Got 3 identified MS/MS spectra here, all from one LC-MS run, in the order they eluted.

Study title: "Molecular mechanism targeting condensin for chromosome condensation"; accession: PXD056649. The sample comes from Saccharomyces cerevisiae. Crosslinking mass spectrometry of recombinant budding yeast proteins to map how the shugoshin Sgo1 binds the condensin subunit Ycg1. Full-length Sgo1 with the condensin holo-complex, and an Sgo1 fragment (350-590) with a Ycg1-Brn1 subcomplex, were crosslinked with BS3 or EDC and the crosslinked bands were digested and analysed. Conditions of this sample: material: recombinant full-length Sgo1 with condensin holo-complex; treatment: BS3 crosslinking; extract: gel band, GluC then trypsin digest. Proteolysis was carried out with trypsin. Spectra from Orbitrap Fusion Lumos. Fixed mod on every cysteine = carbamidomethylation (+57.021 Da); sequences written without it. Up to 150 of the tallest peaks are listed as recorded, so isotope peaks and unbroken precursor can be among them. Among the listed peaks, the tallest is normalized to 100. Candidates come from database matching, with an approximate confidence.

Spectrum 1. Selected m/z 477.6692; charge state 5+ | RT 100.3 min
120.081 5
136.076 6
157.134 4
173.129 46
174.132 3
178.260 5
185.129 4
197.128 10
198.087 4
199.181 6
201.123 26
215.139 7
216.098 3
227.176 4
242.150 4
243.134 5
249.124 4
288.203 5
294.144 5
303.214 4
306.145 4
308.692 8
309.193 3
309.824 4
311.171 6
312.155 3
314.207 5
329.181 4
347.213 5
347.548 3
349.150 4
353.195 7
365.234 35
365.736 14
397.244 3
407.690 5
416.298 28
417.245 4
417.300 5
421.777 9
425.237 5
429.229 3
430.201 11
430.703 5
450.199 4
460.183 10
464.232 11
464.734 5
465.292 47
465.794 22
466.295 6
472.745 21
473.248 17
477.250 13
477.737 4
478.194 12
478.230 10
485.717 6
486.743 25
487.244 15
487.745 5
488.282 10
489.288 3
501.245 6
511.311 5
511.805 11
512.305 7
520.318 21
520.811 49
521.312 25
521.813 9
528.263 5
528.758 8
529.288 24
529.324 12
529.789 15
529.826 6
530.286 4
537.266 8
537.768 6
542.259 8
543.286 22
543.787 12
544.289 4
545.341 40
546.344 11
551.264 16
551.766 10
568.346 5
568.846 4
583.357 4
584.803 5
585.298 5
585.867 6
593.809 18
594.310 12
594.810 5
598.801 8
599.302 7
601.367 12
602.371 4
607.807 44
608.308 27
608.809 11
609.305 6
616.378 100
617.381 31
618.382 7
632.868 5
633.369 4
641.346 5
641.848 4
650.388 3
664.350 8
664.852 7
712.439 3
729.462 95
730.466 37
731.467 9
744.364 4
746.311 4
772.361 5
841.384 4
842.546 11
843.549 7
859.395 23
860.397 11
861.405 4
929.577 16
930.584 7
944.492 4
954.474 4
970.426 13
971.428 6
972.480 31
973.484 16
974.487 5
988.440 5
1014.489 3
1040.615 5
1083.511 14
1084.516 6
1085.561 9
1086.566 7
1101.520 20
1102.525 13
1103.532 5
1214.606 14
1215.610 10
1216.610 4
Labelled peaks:
616.378  y5
729.462  y6
520.811  y9-NH3++
465.292  y8++
173.129  a2
607.807  b10++
545.341  y4
730.466  y6 M+1
365.234  y6++
617.381  y5 M+1
972.480  b8
416.298  y3
608.308  b10++ M+1
201.123  b2
486.743  b8++
521.312  y9-NH3++ M+1
859.395  b7
465.794  y8++ M+1
543.286  b9++
520.318  y9-H2O++
473.248  a4
973.484  b8 M+1
929.577  y8
487.244  b8++ M+1
1214.606  b10
365.736  y6++ M+1
543.787  b9++ M+1
529.324  y9++
430.201  b7++
608.809  b10++ M+2
842.546  y7
546.344  y4 M+1
860.397  b7 M+1
1215.610  b10 M+1
421.777  y7++
1085.561  b9
731.467  y6 M+2
521.813  y9-NH3++ M+2
308.692  y5++
598.801  b10-H2O++
664.350  b11++
618.382  y5 M+2
843.549  y7 M+1
664.852  b11++ M+1
215.139  internal IE-CO
930.584  y8 M+1
599.302  b10-H2O++ M+1
1086.566  b9 M+1
311.171  internal IQS-H2O
199.181  internal LI-CO
466.295  y8++ M+2
529.826  y9++ M+1
136.076  imm. Y
585.867  y10++
609.305  b10++ M+3
501.245  b4
974.487  b8 M+2
314.207  internal SIL
1040.615  y9-NH3
417.300  y3 M+1
243.134  internal IE
430.703  b7++ M+1
487.745  b8++ M+2
303.214  y2
841.384  b7-H2O
157.134  internal LA-CO
198.087  internal QS-H2O
227.176  internal LI
185.129  internal LA
1216.610  b10 M+2
329.181  internal IQS
861.405  b7 M+2
954.474  b8-H2O
242.150  internal IQ
544.289  b9++ M+2
744.364  b6
712.439  y6-NH3
174.132  a2 M+1
216.098  internal QS
309.193  y5++ M+1
650.388  y11++
Suggested sequence: LSYHKDDLIEIQSILAELRK
Certainty: very high, 99%
Chemical formula: C107H178N28O33
Monoisotopic mass: 2383.3111 Da
Error: -0.6 ppm
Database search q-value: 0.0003
Protein match: Glycerophosphocholine phosphodiesterase GDE1 (GDE1, Q02979)

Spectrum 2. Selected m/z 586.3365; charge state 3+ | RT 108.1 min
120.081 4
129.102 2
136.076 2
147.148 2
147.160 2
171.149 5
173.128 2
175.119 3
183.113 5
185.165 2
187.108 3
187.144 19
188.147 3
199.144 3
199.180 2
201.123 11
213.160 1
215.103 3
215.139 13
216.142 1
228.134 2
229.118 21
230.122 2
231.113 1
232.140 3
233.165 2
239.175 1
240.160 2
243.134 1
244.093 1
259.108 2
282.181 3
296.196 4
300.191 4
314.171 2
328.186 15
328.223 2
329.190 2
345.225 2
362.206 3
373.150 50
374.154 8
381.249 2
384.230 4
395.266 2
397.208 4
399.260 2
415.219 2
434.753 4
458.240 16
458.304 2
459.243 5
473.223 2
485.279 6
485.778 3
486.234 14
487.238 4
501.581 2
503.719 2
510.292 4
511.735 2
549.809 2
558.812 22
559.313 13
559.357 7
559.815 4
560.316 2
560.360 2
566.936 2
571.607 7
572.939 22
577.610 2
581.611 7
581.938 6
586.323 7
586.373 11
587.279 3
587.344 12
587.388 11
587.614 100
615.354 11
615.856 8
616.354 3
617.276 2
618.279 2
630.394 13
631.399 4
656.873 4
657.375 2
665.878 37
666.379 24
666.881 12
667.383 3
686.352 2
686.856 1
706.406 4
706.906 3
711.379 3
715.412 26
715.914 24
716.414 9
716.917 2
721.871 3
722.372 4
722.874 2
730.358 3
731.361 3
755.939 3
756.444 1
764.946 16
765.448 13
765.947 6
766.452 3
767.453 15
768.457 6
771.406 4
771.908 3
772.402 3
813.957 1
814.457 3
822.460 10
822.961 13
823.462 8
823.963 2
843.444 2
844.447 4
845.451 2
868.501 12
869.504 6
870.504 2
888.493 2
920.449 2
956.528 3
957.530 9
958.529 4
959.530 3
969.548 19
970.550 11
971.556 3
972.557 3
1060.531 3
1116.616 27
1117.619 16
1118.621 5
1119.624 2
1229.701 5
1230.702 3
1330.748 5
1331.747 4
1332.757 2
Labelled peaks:
665.878  y12++
1116.616  y10
715.412  y13++
715.914  y13++ M+1
666.379  y12++ M+1
558.812  y10++
229.118  b2
187.144  internal TI-CO
969.548  y9
1117.619  y10 M+1
764.946  y14++
328.186  b3
767.453  y7
559.313  y10++ M+1
215.139  internal TI
765.448  y14++ M+1
630.394  y6
822.961  y15++ M+1
868.501  y8
666.881  y12++ M+2
970.550  y9 M+1
201.123  a2
615.354  y11++
822.460  y15++
716.414  y13++ M+2
823.462  y15++ M+2
615.856  y11++ M+1
559.357  y5
768.457  y7 M+1
765.947  y14++ M+2
485.279  y9++
869.504  y8 M+1
1229.701  y11
171.149  internal VV-CO
1330.748  y12
1118.621  y10 M+2
434.753  y8++
559.815  y10++ M+2
384.230  y7++
510.292  b5-H2O
300.191  a3
656.873  y12-H2O++
631.399  y6 M+1
1331.747  y12 M+1
706.406  y13-H2O++
120.081  imm. F
485.778  y9++ M+1
667.383  y12++ M+3
706.906  y13-H2O++ M+1
971.556  y9 M+2
616.354  y11++ M+2
215.103  internal DV
1230.702  y11 M+1
199.144  internal VV
188.147  internal TI-CO M+1
175.119  y1
232.140  y2
766.452  y14++ M+3
362.206  internal TIF
972.557  y9 M+3
187.108  internal DV-CO
755.939  y14-H2O++
230.122  b2 M+1
823.963  y15++ M+3
329.190  b3 M+1
415.219  internal DVVT
716.917  y13++ M+3
458.304  y4
549.809  y10-H2O++
314.171  internal DVV
657.375  y12-H2O++ M+1
345.225  y3
560.360  y5 M+1
560.316  y10++ M+3
399.260  internal ATLL
1332.757  y12 M+2
328.223  internal TLL
1119.624  y10 M+3
870.504  y8 M+2
756.444  y14-H2O++ M+1
216.142  internal TI M+1
Suggested sequence: IDVVTIFTTHATLLGR
Certainty: very high, 99%
Chemical formula: C80H133N21O23
Monoisotopic mass: 1755.9883 Da
Error: -0.4 ppm
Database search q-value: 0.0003

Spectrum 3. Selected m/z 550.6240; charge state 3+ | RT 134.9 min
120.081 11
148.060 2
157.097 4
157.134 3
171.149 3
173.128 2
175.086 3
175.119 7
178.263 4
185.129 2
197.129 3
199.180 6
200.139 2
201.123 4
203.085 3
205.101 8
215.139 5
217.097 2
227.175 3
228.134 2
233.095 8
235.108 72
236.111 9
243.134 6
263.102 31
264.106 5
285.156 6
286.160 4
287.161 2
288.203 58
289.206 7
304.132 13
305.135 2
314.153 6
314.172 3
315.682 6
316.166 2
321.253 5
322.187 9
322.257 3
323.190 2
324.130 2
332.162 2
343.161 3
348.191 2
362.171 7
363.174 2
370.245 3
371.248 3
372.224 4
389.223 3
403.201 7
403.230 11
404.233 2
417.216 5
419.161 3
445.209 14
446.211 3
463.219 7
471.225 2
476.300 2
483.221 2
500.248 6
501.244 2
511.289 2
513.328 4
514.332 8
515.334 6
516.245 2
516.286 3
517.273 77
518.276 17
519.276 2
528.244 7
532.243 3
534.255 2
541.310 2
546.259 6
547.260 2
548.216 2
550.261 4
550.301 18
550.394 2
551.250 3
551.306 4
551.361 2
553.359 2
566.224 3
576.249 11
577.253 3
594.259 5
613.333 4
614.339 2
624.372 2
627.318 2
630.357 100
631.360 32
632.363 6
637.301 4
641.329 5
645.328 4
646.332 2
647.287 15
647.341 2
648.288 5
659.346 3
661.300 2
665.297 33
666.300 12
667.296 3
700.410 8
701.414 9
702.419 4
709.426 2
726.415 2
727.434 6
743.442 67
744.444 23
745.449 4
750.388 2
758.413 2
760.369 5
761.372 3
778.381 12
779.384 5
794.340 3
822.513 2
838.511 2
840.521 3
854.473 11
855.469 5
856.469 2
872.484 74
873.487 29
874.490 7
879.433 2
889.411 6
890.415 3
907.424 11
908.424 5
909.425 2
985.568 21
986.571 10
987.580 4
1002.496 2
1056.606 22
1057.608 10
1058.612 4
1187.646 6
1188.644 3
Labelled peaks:
630.357  y5
517.273  y4
872.484  y7
235.108  a2
743.442  y6
288.203  y2
665.297  b6
631.360  y5 M+1
263.102  b2
873.487  y7 M+1
744.444  y6 M+1
1056.606  y9
985.568  y8
518.276  y4 M+1
647.287  b6-H2O
445.209  b4-H2O
304.132  internal TMA
666.300  b6 M+1
778.381  b7
854.473  y7-H2O
120.081  imm. F
576.249  b5-H2O
403.230  y3
907.424  b8
986.571  y8 M+1
1057.608  y9 M+1
236.111  a2 M+1
205.101  internal TM-CO
233.095  internal TM
289.206  y2 M+1
362.171  b3
403.201  internal VTMA
463.219  b4
874.490  y7 M+2
175.119  y1
889.411  b8-H2O
243.134  internal IE
500.248  y4-NH3
314.153  internal VTM-H2O
1187.646  y10
632.363  y5 M+2
199.180  internal II-CO
315.682  y5++
779.384  b7 M+1
855.469  y7-H2O M+1
594.259  b5
908.424  b8 M+1
417.216  internal TMAI
215.139  internal IE-CO
648.288  b6-H2O M+1
264.106  b2 M+1
760.369  b7-H2O
1058.612  y9 M+2
745.449  y6 M+2
201.123  internal VT
372.224  y6++
637.301  a6
613.333  y5-NH3
987.580  y8 M+2
577.253  b5-H2O M+1
203.085  internal MA
446.211  b4-H2O M+1
227.175  internal II
890.415  b8-H2O M+1
157.134  internal AI-CO
1188.644  y10 M+1
761.372  b7-H2O M+1
314.172  internal AIE
343.161  internal IND
316.166  internal MAI
856.469  y7-H2O M+2
185.129  internal AI
228.134  internal IN
726.415  y6-NH3
332.162  internal VTM
614.339  y5-NH3 M+1
173.128  internal VT-CO
348.191  internal FVT
1002.496  b9-H2O
519.276  y4 M+2
909.425  b8 M+2
750.388  a7
879.433  a8
305.135  internal TMA M+1
363.174  b3 M+1
404.233  y3 M+1
200.139  internal IN-CO
Suggested sequence: DFVTMAIEIINDIR
Certainty: very high, 99%
Chemical formula: C73H120N18O23S
Monoisotopic mass: 1648.8494 Da
Error: +0.4 ppm
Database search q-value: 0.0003
Protein match: Condensin complex subunit 3 (YCG1, Q06680)